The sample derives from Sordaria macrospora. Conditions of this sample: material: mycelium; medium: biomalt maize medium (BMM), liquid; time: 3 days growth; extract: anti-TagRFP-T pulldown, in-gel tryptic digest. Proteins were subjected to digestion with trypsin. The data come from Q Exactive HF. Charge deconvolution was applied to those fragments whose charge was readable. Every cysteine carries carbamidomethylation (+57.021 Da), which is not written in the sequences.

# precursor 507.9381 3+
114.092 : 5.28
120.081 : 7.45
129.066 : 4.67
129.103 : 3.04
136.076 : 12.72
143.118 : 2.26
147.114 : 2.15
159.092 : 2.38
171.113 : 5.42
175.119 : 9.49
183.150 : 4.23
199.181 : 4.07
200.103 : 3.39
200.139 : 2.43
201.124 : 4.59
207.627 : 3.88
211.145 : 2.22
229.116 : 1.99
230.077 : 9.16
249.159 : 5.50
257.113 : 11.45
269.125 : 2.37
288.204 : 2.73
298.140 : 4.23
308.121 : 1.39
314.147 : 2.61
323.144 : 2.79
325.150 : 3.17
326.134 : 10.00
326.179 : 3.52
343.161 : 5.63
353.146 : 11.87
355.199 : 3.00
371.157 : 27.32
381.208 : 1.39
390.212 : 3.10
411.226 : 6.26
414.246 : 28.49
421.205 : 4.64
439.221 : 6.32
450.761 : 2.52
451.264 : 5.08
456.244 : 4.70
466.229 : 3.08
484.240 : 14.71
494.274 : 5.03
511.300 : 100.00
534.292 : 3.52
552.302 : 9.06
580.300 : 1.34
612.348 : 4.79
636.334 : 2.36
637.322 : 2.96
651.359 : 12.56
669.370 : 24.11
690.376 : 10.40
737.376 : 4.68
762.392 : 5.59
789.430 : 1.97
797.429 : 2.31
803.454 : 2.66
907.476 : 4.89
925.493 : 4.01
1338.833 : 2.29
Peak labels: y1 at 175.119; y4 at 414.246; y4²⁺ at 207.627; y5 at 511.300; y6 at 612.348; y7 at 669.370; y8 at 797.429; y10 at 925.493; b2 at 257.113; b3 at 371.157; b4 at 484.240; y5-NH3 at 494.274; y7-H2O at 651.359; y7-H2O²⁺ at 326.179; y8-H2O²⁺ at 390.212; y10-H2O at 907.476; b3-H2O at 353.146; b4-H2O at 466.229; b5-NH3 at 580.300; b6-H2O at 636.334; b6-NH3 at 637.322; a1 at 114.092; a2 at 229.116; a3 at 343.161; a4 at 456.244; int. GA at 129.066; int. IG-CO at 143.118; int. IG at 171.113; int. AQ at 200.103; int. DN at 230.077; int. GAQG at 314.147
Call: [Formyl]-IDNLIGAQGTPPAAR
Probability: 0.75
Observed mass: 1520.792 Da